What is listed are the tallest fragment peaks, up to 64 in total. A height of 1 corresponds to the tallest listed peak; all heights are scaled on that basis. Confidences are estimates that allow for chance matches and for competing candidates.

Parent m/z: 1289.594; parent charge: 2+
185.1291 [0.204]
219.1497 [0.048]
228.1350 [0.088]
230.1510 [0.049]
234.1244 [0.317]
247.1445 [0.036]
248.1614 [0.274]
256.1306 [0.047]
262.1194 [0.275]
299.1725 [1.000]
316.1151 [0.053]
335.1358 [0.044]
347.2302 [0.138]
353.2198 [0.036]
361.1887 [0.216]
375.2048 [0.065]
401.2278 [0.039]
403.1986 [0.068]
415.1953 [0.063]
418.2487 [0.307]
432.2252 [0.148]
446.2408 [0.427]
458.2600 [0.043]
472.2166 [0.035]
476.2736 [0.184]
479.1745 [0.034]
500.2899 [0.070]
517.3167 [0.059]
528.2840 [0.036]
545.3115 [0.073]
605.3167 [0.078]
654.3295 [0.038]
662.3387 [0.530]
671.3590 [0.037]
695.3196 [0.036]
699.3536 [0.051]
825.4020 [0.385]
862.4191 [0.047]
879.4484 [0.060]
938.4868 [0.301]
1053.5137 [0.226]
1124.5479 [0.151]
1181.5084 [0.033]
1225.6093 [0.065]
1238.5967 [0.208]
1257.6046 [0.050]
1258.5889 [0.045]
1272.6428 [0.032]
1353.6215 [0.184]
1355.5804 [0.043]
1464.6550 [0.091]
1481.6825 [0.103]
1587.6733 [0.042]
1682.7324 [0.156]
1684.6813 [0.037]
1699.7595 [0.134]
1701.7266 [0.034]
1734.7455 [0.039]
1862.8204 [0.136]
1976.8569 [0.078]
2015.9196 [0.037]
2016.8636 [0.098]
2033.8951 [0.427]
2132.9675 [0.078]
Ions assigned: 299.1725 is b3 | 662.3387 is y6 | 446.2408 is b4 | 2033.8951 is y17 | 825.4020 is y7 | 234.1244 is internal-NF-CO | 418.2487 is a4 | 938.4868 is y8 | 262.1194 is internal-NF | 248.1614 is y2 | 1053.5137 is y9 | 361.1887 is internal-NFV | 1238.5967 is y11 | 185.1291 is b2 | 1353.6215 is y12 | 476.2736 is y4 | 1682.7324 is y14-NH3 | 1124.5479 is y10 | 347.2302 is y3 | 1862.8204 is y15 | 1699.7595 is y14 | 1481.6825 is y13 | 2016.8636 is y17-NH3 | 1464.6550 is y13-NH3 | 228.1350 is internal-IN | 605.3167 is y5 | 2132.9675 is y18 | 1976.8569 is y16 | 545.3115 is b5 | 375.2048 is internal-INF | 517.3167 is a5 | 316.1151 is internal-GEE | 699.3536 is b7-NH3 | 230.1510 is y2-H2O | 219.1497 is internal-FV-CO | 862.4191 is b8-NH3 | 335.1358 is internal-GNY | 458.2600 is y4-H2O | 247.1445 is internal-FV | 528.2840 is b5-NH3
Suggested sequence: AINFVGNYW(+31.99)QDNADLYGEEVTK, 0.90
PTMs: dioxidation on W9; Cleavages seen: 19 of 21; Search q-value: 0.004; Observed mass: 2577.173 Da; Order not shown by the fragments: A1-I2, T21-K22

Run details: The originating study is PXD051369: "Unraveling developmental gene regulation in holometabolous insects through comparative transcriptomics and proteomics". Sampled organism(s): Bombyx mori. The sample: material: whole animal; time: pupa, day 3 post-pupation; stage: pupa. The protein sample was treated with trypsin for digestion. Mass spectrometer Orbitrap Exploris 480, fragmentation HCD.